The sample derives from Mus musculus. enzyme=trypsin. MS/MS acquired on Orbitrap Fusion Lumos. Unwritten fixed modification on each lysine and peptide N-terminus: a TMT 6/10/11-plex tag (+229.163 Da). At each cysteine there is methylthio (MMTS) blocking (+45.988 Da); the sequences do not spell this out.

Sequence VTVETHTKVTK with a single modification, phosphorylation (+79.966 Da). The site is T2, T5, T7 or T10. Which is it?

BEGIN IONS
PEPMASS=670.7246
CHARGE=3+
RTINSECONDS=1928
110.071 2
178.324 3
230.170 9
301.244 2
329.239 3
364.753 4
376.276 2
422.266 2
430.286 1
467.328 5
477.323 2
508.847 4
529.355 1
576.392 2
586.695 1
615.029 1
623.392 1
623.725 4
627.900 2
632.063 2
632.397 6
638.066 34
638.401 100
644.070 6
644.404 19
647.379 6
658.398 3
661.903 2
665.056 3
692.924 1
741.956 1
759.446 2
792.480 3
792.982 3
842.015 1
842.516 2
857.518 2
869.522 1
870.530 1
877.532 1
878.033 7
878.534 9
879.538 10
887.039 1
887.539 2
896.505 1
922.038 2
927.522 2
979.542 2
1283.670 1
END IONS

Take b5 at 759.446 and b6 at 896.505: this evidence fits T7 and not T5. With the modification on T7 there is a fit to y4++ at 467.328, y2 at 477.323 and y3 at 576.392; with it on T10 there is not. A fit to b4 at 658.398, b5 at 759.446 and b6 at 896.505 is obtained with T7 and not with T2. The site is T7, and the peptide is written VTVETHT(ph)KVTK.

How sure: 99%
Peak assignments: 638.066 [precursor-H3PO4+++], 230.170 [cleaved tag], 467.328 [y4++], 508.847 [y5-H3PO4++], 792.982 [y10-H3PO4++ isotope], 329.239 [b1], 658.398 [b4], 665.056 [precursor-NH3+++], 792.480 [y10-H3PO4++], 979.542 [b7-H3PO4], 477.323 [y2], 759.446 [b5], 301.244 [a1], 376.276 [y1], 576.392 [y3], 110.071 [imm(H)], 627.900 [y7-H3PO4++], 896.505 [b6], 430.286 [b2], 529.355 [b3], 741.956 [y9-H3PO4++]